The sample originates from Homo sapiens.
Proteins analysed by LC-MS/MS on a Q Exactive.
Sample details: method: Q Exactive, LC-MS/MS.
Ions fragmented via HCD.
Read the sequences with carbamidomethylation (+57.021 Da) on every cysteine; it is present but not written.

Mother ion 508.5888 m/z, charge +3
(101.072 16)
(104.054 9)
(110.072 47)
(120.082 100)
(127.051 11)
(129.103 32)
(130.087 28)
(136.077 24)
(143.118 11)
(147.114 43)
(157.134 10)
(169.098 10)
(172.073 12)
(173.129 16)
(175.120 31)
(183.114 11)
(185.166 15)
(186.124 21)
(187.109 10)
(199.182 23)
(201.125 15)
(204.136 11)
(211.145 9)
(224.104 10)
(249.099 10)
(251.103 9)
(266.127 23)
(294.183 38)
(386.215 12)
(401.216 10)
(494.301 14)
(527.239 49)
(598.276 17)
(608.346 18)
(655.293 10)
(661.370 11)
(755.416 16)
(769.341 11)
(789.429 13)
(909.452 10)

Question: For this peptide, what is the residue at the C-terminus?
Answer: Residue: lysine (K).

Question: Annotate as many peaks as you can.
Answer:
y1: 147.11
y2: 294.18
y3 2+: 204.14
y4: 494.30
y5: 608.35
y6: 755.42
b2: 266.13
b5: 527.24
b6: 598.28
b7: 655.29
b8: 769.34
y1-H2O: 129.10
y1-NH3: 130.09
y8-NH3: 909.45
b2-NH3: 249.10
int GN: 172.07
int SL-CO: 173.13
int SL-H2O: 183.11
int SL: 201.13
Imm-Q: 101.07
Imm-H: 110.07
Imm-F: 120.08

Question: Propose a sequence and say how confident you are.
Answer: HQGFGAGNFNSLFK (confident, 99%)

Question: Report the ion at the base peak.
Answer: Peak at m/z 120.082, assigned Imm-F: the immonium ion of phenylalanine.

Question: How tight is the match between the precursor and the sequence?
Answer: The m/z calculates to 508.5845, so the error is +8.4 ppm.

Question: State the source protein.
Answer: 4-hydroxyphenylpyruvate dioxygenase (HPD, P32754), residues 356 to 369.

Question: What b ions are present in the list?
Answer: b2, b5, b6, b7 and b8.